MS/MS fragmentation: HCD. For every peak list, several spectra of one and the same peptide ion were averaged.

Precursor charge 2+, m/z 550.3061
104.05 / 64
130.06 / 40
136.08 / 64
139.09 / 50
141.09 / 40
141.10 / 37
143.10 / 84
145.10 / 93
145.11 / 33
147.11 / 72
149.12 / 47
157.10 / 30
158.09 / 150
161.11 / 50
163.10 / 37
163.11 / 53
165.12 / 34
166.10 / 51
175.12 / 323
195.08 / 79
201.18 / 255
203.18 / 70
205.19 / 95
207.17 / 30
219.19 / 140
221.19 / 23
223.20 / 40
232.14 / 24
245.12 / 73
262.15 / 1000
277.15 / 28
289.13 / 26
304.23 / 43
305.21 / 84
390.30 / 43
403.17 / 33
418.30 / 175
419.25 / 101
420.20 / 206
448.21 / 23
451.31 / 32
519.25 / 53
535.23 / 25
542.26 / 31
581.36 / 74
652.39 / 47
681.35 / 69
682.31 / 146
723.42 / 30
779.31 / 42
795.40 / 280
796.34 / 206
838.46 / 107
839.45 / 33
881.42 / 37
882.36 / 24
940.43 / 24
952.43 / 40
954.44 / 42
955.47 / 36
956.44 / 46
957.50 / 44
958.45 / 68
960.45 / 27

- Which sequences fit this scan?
  [+304.2054]-LYAADSR
Assignment confidence: very high
Next best: none

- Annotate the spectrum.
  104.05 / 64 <unknown>
130.06 / 40 <unknown>
136.08 / 64 <immonium Y>
139.09 / 50 <unknown>
141.09 / 40 <unknown>
141.10 / 37 <unknown>
143.10 / 84 <unknown>
145.10 / 93 <unknown>
145.11 / 33 <unknown>
147.11 / 72 <unknown>
149.12 / 47 <unknown>
157.10 / 30 <unknown>
158.09 / 150 <y1-NH3>
161.11 / 50 <unknown>
163.10 / 37 <unknown>
163.11 / 53 <unknown>
165.12 / 34 <unknown>
166.10 / 51 <unknown>
175.12 / 323 <y1>
195.08 / 79 <unknown>
201.18 / 255 <unknown>
203.18 / 70 <unknown>
205.19 / 95 <unknown>
207.17 / 30 <unknown>
219.19 / 140 <unknown>
221.19 / 23 <unknown>
223.20 / 40 <unknown>
232.14 / 24 <unknown>
245.12 / 73 <y2-NH3>
262.15 / 1000 <y2>
277.15 / 28 <unknown>
289.13 / 26 <unknown>
304.23 / 43 <unknown>
305.21 / 84 <cleaved tag>
390.30 / 43 <a1>
403.17 / 33 <unknown>
418.30 / 175 <b1>
419.25 / 101 <unknown>
420.20 / 206 <unknown>
448.21 / 23 <y4>
451.31 / 32 <unknown>
519.25 / 53 <y5>
535.23 / 25 <unknown>
542.26 / 31 <unknown>
581.36 / 74 <b2>
652.39 / 47 <b3>
681.35 / 69 <unknown>
682.31 / 146 <y6>
723.42 / 30 <b4>
779.31 / 42 <unknown>
795.40 / 280 <unknown>
796.34 / 206 <unknown>
838.46 / 107 <b5>
839.45 / 33 <unknown>
881.42 / 37 <unknown>
882.36 / 24 <unknown>
940.43 / 24 <unknown>
952.43 / 40 <unknown>
954.44 / 42 <unknown>
955.47 / 36 <unknown>
956.44 / 46 <unknown>
957.50 / 44 <unknown>
958.45 / 68 <unknown>
960.45 / 27 <unknown>

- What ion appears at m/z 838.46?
  Peak at m/z 838.46, assigned b5: the first 5 residues (LYAAD), charge 1+.

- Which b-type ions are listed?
  b1, b2, b3, b4 and b5.

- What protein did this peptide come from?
  Histidine-binding periplasmic protein (hisJ, P0AEU0), residues 109 to 115; the same sequence is also encoded elsewhere (other genes: 1).